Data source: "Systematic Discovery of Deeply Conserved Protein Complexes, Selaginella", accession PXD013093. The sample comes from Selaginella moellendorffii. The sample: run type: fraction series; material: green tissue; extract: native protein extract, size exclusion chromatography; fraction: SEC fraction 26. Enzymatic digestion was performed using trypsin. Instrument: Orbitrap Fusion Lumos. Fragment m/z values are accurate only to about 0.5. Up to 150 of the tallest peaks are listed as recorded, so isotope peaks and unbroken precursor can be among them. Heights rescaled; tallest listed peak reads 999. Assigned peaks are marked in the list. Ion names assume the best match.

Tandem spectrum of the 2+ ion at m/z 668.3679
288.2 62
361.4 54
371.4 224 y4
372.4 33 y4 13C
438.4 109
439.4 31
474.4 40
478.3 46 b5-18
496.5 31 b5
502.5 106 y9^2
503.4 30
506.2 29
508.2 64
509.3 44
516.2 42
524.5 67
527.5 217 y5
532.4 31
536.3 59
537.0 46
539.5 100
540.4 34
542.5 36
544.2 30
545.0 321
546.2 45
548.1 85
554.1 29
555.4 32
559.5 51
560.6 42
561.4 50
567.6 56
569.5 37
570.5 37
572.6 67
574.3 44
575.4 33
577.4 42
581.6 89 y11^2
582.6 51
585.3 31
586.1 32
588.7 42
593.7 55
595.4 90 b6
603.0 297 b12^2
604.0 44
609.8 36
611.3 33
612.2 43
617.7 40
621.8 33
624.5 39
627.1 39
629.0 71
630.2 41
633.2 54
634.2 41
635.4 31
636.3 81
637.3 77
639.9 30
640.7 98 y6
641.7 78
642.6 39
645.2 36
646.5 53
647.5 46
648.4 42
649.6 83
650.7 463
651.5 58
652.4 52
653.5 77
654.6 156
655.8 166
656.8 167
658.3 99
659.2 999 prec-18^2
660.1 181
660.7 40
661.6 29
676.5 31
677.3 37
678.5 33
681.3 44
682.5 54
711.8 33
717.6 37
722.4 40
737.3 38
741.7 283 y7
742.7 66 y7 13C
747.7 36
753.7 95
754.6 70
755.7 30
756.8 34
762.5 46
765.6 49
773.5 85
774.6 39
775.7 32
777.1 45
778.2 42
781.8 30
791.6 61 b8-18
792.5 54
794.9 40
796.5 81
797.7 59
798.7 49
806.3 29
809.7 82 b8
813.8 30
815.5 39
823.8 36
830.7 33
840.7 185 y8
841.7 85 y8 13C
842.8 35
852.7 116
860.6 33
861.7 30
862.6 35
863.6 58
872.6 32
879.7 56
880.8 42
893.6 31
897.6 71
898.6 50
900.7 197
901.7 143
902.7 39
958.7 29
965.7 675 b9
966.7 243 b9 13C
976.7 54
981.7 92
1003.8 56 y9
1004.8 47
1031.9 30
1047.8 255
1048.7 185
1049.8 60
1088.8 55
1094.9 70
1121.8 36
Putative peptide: SSTGYVTLRPAAL (confident)
Modified residues: none
Theoretical neutral mass: 1334.7194 Da
Precursor error: +1.4 ppm
Intensity explained: 33%
Bond coverage: 8 of 12